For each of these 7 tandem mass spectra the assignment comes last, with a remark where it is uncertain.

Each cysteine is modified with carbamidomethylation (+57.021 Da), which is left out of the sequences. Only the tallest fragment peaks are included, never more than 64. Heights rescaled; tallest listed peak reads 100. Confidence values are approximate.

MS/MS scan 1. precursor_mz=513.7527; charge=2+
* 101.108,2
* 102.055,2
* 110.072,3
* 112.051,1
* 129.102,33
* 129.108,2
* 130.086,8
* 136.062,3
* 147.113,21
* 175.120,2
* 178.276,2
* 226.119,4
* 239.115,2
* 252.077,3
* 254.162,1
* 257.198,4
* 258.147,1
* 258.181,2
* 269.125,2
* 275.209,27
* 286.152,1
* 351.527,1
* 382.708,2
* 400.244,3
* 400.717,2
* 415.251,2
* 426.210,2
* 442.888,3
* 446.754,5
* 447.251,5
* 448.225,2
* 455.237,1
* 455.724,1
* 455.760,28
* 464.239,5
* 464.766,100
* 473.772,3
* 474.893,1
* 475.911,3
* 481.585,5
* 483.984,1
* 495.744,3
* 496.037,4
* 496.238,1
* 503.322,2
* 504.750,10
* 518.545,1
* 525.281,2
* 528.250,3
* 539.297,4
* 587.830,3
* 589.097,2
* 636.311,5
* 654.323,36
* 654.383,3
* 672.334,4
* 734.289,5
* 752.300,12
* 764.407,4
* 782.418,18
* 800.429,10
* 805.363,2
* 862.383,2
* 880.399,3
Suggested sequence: no confident match

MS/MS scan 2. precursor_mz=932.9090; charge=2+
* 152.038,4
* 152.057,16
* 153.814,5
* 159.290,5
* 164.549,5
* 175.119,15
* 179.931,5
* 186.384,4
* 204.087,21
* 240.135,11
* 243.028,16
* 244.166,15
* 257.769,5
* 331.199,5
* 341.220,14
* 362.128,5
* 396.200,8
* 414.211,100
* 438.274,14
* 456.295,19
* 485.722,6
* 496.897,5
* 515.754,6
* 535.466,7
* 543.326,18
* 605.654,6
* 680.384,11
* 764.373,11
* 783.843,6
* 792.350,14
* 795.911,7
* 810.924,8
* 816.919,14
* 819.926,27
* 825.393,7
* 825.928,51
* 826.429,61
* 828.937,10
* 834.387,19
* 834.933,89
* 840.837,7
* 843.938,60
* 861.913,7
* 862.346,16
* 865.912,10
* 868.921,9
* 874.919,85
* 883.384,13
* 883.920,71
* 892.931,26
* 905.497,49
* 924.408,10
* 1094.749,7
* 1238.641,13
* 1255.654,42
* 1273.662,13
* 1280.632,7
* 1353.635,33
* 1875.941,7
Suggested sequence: unassigned

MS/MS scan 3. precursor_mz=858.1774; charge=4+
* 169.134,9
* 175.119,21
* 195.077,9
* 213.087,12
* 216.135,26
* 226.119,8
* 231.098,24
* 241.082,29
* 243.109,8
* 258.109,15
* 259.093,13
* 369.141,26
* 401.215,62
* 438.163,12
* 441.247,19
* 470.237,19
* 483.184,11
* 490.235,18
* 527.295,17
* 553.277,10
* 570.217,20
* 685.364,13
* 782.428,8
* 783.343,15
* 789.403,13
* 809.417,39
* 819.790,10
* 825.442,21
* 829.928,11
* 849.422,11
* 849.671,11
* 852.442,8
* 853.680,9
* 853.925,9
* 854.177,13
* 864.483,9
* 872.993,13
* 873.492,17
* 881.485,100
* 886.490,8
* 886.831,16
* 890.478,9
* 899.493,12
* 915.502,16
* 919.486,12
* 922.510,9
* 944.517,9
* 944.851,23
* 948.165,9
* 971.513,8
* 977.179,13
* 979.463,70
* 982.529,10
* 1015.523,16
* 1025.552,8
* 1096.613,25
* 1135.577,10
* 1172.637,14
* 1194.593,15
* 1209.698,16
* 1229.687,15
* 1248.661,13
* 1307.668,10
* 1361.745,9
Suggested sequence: none found

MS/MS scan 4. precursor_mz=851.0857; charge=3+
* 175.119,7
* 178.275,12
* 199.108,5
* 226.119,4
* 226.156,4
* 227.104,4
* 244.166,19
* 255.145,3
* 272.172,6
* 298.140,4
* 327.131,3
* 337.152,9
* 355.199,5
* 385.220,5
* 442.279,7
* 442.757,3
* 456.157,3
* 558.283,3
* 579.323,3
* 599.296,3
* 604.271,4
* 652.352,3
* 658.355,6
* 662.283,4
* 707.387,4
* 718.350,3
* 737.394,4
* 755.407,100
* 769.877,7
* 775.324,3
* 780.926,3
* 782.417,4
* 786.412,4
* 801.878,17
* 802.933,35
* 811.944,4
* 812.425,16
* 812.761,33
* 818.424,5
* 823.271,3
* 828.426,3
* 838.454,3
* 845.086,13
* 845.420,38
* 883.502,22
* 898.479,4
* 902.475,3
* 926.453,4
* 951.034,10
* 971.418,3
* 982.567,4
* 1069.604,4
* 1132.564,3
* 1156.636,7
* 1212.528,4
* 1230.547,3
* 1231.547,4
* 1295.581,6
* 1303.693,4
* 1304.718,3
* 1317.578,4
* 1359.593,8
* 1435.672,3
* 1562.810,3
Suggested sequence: EPQES[+79.9663]PKITSAFSSVKPSEAVPR, very strong, 99%
Calculated mass: 2550.2367 Da
Peak labels:
* 175.119,7 (y1)
* 178.275,12 (unknown)
* 199.108,5 (a2)
* 226.119,4 (internal-PQ)
* 226.156,4 (internal-PK)
* 227.104,4 (b2)
* 244.166,19 (unknown)
* 255.145,3 (y2-NH3)
* 272.172,6 (y2)
* 298.140,4 (unknown)
* 327.131,3 (unknown)
* 337.152,9 (b3-H2O)
* 355.199,5 (unknown)
* 385.220,5 (unknown)
* 442.279,7 (y4)
* 442.757,3 (unknown)
* 456.157,3 (unknown)
* 558.283,3 (unknown)
* 579.323,3 (unknown)
* 599.296,3 (unknown)
* 604.271,4 (unknown)
* 652.352,3 (y12++)
* 658.355,6 (y6)
* 662.283,4 (unknown)
* 707.387,4 (unknown)
* 718.350,3 (unknown)
* 737.394,4 (y7-H2O)
* 755.407,100 (y7)
* 769.877,7 (unknown)
* 775.324,3 (unknown)
* 780.926,3 (unknown)
* 782.417,4 (unknown)
* 786.412,4 (unknown)
* 801.878,17 (unknown)
* 802.933,35 (unknown)
* 811.944,4 (unknown)
* 812.425,16 (unknown)
* 812.761,33 (unknown)
* 818.424,5 (prec-H3PO4+++)
* 823.271,3 (unknown)
* 828.426,3 (unknown)
* 838.454,3 (y16++)
* 845.086,13 (prec-H2O+++)
* 845.420,38 (prec-NH3+++)
* 883.502,22 (y8)
* 898.479,4 (b17-H3PO4++)
* 902.475,3 (unknown)
* 926.453,4 (unknown)
* 951.034,10 (y18++)
* 971.418,3 (b8-H2O)
* 982.567,4 (y9)
* 1069.604,4 (y10)
* 1132.564,3 (unknown)
* 1156.636,7 (y11)
* 1212.528,4 (unknown)
* 1230.547,3 (b11-H2O)
* 1231.547,4 (b11-NH3)
* 1295.581,6 (unknown)
* 1303.693,4 (y12)
* 1304.718,3 (y12 isotope)
* 1317.578,4 (unknown)
* 1359.593,8 (unknown)
* 1435.672,3 (unknown)
* 1562.810,3 (y15)

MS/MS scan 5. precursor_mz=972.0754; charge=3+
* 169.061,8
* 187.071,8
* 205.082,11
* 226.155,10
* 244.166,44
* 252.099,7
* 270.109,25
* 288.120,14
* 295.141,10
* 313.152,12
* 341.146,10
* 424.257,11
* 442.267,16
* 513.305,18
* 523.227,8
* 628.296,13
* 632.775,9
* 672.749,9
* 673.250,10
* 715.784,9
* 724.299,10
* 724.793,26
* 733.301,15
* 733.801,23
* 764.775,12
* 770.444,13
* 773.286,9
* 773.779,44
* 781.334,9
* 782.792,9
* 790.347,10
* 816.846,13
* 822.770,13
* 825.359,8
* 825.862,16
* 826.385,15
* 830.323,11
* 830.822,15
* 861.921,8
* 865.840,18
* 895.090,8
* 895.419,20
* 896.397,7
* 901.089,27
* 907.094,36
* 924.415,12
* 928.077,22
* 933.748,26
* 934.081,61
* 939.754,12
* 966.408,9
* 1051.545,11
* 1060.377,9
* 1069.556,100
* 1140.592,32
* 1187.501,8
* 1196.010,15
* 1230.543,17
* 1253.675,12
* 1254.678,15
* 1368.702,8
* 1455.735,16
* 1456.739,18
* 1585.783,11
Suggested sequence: no confident match

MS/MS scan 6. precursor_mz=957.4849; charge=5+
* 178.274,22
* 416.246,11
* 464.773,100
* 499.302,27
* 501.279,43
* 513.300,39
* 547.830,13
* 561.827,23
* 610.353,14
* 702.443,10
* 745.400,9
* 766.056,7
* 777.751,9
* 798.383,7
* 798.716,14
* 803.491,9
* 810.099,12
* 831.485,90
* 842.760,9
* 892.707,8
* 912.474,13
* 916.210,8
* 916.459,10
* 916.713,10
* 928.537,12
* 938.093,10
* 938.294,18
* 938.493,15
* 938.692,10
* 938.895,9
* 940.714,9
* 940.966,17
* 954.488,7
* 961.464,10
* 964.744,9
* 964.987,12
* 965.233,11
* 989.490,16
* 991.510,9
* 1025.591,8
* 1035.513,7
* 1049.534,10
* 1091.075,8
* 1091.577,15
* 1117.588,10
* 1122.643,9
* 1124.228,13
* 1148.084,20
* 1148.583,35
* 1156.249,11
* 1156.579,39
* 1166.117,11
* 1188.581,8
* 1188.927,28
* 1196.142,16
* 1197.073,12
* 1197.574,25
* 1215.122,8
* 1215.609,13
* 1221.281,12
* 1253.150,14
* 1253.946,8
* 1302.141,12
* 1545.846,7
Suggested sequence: unidentified

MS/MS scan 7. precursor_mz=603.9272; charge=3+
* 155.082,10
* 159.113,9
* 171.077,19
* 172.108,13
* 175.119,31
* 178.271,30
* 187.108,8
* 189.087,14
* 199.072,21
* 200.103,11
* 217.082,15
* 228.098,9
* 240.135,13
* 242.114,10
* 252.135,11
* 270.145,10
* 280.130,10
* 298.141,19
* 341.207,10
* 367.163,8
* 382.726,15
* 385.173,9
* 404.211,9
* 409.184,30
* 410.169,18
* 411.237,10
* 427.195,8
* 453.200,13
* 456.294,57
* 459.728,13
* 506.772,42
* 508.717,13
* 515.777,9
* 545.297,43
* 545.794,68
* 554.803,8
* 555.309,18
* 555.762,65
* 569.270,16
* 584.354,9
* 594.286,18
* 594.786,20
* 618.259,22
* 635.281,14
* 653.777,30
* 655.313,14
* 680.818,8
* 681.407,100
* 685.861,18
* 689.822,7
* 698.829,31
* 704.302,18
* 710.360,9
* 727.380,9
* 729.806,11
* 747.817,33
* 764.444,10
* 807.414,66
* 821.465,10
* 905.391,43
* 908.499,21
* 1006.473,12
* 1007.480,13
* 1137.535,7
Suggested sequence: ESVSTASDQPSHS[+79.9663]LER, weak, 60% or ESVSTASDQPS[+79.9663]HSLER, weak, 40%
Positional isomers that this scan does not fully resolve.
Peak labels under the best match:
* 155.082,10 (unknown)
* 159.113,9 (unknown)
* 171.077,19 (unknown)
* 172.108,13 (unknown)
* 175.119,31 (y1)
* 178.271,30 (unknown)
* 187.108,8 (unknown)
* 189.087,14 (a2)
* 199.072,21 (b2-H2O)
* 200.103,11 (unknown)
* 217.082,15 (b2)
* 228.098,9 (unknown)
* 240.135,13 (unknown)
* 242.114,10 (unknown)
* 252.135,11 (unknown)
* 270.145,10 (unknown)
* 280.130,10 (unknown)
* 298.141,19 (b3-H2O)
* 341.207,10 (unknown)
* 367.163,8 (unknown)
* 382.726,15 (unknown)
* 385.173,9 (b4-H2O)
* 404.211,9 (y7-H3PO4++)
* 409.184,30 (unknown)
* 410.169,18 (unknown)
* 411.237,10 (unknown)
* 427.195,8 (unknown)
* 453.200,13 (y7++)
* 456.294,57 (unknown)
* 459.728,13 (unknown)
* 506.772,42 (unknown)
* 508.717,13 (y8-NH3++)
* 515.777,9 (unknown)
* 545.297,43 (unknown)
* 545.794,68 (unknown)
* 554.803,8 (unknown)
* 555.309,18 (unknown)
* 555.762,65 (unknown)
* 569.270,16 (y10-H3PO4++)
* 584.354,9 (unknown)
* 594.286,18 (unknown)
* 594.786,20 (unknown)
* 618.259,22 (y10++)
* 635.281,14 (unknown)
* 653.777,30 (y11++)
* 655.313,14 (y12-H3PO4++)
* 680.818,8 (unknown)
* 681.407,100 (unknown)
* 685.861,18 (unknown)
* 689.822,7 (unknown)
* 698.829,31 (y13-H3PO4++)
* 704.302,18 (y12++)
* 710.360,9 (y6-H3PO4)
* 727.380,9 (unknown)
* 729.806,11 (unknown)
* 747.817,33 (y13++)
* 764.444,10 (unknown)
* 807.414,66 (y7-H3PO4)
* 821.465,10 (unknown)
* 905.391,43 (b9)
* 908.499,21 (unknown)
* 1006.473,12 (unknown)
* 1007.480,13 (unknown)
* 1137.535,7 (y10-H3PO4)

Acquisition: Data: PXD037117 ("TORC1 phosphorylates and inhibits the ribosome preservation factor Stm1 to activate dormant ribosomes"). Species listed for the study: Saccharomyces cerevisiae and Homo sapiens. The mass spectrometer was Orbitrap Fusion Lumos.